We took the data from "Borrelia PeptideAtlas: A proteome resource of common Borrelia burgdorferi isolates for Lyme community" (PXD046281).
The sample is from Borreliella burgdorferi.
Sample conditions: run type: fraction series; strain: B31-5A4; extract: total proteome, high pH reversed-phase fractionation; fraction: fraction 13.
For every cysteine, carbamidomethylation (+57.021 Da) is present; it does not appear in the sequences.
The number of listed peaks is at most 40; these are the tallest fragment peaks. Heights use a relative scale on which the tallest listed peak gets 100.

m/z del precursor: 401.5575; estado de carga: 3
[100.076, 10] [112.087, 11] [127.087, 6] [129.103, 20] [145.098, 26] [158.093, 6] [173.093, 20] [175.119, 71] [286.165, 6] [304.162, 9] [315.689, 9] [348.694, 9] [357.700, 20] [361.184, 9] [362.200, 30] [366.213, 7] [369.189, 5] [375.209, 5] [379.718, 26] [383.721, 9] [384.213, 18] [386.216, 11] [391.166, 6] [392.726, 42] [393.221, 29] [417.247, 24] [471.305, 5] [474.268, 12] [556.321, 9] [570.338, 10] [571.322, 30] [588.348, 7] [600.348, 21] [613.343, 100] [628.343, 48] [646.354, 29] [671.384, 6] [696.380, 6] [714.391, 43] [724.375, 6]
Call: M[Oxidation]KN[Deamidated]IKPLADR
Estimated probability: 99%
Not ruled out: nothing close
Precursor error: +1.5 ppm
Intensity explained: 20%
Backbone bonds with an ion: 5 of 9
Residues the ladder does not order: M1-N3, I4-K5, A8-D9
Peak identities:
ion	m/z
imm(R-NH3)	112.09
y1-NH3	158.09
y1	175.12
y5++	286.17
y3	361.18
b3	391.17
y4	474.27
y5	571.32